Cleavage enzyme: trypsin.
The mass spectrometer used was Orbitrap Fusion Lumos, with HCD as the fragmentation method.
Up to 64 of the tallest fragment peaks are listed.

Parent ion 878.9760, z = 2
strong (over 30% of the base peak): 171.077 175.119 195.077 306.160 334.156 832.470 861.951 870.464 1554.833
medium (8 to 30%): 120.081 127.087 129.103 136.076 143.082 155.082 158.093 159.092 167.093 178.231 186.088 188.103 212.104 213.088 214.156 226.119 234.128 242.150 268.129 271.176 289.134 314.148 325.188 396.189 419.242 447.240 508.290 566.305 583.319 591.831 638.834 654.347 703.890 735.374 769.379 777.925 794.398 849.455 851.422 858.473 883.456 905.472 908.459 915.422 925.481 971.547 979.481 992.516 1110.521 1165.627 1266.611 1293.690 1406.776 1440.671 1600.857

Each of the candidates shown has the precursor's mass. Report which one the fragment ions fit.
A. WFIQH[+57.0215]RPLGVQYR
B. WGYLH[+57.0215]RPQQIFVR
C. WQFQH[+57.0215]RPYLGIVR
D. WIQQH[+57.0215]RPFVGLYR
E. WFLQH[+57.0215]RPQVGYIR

Candidate E. The matched b and y ions number 7 for A, 1 for B, 1 for C, 2 for D and 9 for E.

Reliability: highly likely, 90%
Labelled peaks: y1 = 175.119, y4 = 508.290, y7 = 832.470, y9^2 = 591.831, b2 = 334.156, b3 = 447.240, b5 = 769.379, b6 = 925.481, b11^2 = 735.374, y1-NH3 = 158.093, y2-NH3 = 271.176, y8-NH3 = 971.547, y9-NH3 = 1165.627, y9-NH3^2 = 583.319, y10-NH3 = 1293.690, y11-NH3 = 1406.776, y11-NH3^2 = 703.890, b6-NH3 = 908.459, a2 = 306.160, a3 = 419.242, parent-NH3^2 = 870.464, internal LQ-CO = 214.156, internal PQ = 226.119, internal LQ = 242.150, internal PQV = 325.188, imm(F) = 120.081, imm(Y) = 136.076, imm(W) = 159.092